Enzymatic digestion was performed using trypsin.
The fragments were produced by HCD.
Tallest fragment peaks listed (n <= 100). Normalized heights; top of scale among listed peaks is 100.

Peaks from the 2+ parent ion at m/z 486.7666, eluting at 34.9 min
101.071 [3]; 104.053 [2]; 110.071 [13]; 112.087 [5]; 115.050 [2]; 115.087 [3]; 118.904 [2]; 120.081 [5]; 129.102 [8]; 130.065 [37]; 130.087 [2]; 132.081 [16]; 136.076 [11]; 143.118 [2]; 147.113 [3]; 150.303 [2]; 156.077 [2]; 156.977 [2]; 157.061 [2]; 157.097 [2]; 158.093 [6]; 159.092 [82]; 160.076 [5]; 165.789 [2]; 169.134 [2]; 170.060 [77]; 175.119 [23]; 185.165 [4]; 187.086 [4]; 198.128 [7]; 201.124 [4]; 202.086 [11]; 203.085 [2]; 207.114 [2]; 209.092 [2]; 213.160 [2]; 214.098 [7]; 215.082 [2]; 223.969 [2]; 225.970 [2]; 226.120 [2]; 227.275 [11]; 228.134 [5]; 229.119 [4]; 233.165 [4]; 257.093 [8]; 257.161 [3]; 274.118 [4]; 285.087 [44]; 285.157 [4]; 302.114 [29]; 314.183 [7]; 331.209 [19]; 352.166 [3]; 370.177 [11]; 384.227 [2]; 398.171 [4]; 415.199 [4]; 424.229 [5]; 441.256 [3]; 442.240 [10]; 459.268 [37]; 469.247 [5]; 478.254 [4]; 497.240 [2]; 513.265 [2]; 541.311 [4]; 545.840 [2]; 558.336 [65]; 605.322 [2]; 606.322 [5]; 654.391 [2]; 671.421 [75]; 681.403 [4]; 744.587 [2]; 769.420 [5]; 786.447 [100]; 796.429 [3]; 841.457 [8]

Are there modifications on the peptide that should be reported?
No, none.

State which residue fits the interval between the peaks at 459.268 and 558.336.
The peaks are 99.068 apart, matching valine (V) with residue mass 99.068.

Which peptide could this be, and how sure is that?
1) WDIVQGVR: high

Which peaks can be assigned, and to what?
imm Q (101.071), imm R-NH3 (112.087), int GV-CO (129.102), int GV (157.097), y1-NH3 (158.093), imm W (159.092), y1 (175.119), int IV-CO (185.165), int DI-CO (201.124), int IV (213.160), int VQ (228.134), int DI (229.119), y2-NH3 (257.161), a2 (274.118), int VQG (285.157), b2 (302.114), y3-NH3 (314.183), y3 (331.209), int VQGV (384.227), b3 (415.199), y4-H2O (441.256), y4-NH3 (442.240), y4 (459.268), precursor-NH3++ (478.254), y5-NH3 (541.311), y5 (558.336), y6-NH3 (654.391), y6 (671.421), y7-NH3 (769.420), y7 (786.447)